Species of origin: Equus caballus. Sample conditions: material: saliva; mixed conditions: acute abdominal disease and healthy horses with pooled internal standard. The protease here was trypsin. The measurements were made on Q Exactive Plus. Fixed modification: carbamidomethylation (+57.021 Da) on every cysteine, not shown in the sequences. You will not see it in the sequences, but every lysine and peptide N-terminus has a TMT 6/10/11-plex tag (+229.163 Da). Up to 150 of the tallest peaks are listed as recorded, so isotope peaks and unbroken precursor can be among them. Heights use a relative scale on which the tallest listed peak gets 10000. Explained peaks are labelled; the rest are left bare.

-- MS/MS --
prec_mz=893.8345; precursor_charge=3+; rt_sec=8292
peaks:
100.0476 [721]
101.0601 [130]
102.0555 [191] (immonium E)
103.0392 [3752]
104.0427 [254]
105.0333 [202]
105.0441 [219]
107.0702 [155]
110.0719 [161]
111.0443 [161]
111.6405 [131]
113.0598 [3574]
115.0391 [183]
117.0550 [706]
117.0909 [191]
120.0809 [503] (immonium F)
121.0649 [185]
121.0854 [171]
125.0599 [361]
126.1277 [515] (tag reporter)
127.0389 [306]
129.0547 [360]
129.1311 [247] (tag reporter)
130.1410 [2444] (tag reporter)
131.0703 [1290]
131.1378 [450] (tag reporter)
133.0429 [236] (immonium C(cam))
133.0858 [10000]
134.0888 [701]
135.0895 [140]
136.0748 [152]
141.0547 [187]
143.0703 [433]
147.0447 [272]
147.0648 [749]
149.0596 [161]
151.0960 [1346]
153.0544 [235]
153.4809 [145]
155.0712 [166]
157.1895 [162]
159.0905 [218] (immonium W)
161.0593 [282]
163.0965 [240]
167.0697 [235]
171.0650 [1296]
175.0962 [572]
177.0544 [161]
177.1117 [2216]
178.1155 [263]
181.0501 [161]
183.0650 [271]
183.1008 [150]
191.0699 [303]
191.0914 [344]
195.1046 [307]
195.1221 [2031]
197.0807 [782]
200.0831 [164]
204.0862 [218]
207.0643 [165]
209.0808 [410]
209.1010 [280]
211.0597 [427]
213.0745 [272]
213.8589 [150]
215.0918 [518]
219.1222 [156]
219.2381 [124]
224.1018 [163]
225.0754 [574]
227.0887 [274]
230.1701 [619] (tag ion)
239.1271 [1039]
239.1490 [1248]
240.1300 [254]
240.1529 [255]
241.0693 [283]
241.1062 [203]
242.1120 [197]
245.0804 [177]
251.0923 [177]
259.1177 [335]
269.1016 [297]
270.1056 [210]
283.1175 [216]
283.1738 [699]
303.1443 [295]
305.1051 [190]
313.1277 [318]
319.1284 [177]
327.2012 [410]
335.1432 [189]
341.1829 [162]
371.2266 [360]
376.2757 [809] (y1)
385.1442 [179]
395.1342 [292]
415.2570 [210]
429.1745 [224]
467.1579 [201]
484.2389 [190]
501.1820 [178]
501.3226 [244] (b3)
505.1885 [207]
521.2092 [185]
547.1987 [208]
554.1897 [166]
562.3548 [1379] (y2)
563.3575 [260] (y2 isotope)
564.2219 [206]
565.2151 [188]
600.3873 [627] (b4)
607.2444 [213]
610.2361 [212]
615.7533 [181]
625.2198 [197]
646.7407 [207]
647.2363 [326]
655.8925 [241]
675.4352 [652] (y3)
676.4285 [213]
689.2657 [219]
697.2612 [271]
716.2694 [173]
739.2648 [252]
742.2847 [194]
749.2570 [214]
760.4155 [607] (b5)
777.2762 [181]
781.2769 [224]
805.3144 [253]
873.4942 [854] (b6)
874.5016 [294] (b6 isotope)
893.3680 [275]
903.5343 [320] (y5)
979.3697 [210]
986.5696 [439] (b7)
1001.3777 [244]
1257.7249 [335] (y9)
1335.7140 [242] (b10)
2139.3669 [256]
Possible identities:
#1 ATVVCLISDFSPSGLEVIWK (fairly high)
Mods: only the fixed ones
Molecular formula: C118[13C]8H201N25[15N]2O34S
Bonds covered: 11 of 19
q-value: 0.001
Measured neutral mass: 2678.482 Da